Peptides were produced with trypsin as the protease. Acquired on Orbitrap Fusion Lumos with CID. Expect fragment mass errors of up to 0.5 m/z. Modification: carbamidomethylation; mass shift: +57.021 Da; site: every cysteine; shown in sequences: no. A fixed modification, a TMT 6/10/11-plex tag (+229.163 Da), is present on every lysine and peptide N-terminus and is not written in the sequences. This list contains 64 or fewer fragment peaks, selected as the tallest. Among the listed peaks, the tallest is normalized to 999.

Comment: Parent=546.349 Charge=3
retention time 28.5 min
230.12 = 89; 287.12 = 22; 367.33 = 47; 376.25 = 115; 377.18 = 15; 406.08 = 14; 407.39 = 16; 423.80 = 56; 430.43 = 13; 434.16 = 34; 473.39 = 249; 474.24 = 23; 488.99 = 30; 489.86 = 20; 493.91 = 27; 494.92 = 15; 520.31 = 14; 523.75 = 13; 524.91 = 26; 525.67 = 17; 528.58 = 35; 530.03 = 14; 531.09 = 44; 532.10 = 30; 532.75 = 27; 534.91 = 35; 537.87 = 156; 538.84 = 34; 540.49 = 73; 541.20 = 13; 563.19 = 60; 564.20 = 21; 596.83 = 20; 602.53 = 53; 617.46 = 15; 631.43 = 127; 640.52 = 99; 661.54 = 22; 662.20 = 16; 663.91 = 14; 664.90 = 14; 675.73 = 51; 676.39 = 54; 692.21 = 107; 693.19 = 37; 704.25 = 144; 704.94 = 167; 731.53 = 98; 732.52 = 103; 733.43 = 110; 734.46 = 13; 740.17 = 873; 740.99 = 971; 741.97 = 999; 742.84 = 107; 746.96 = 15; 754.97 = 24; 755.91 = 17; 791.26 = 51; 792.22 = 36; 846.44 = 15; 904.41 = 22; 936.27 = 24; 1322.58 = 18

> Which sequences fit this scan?
GFEEVIKK
ID confidence: 0.99
Close rivals: none

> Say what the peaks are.
m/z 473.39: y4++
m/z 537.87: y5++
m/z 631.43: b7++
m/z 376.25: y1
m/z 733.43: y2
m/z 692.21: b4
m/z 540.49: precursor-H2O+++
m/z 563.19: b3
m/z 423.80: y3++
m/z 602.53: y6++
m/z 791.26: b5
m/z 675.73: y7++
m/z 367.33: y2++
m/z 693.19: b4 13C
m/z 434.16: b2
m/z 287.12: b1
m/z 904.41: b6
m/z 564.20: b3 13C
m/z 377.18: y1 13C
m/z 734.46: y2 13C

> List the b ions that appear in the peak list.
b1, b2, b3, b4, b5, b6 and b7.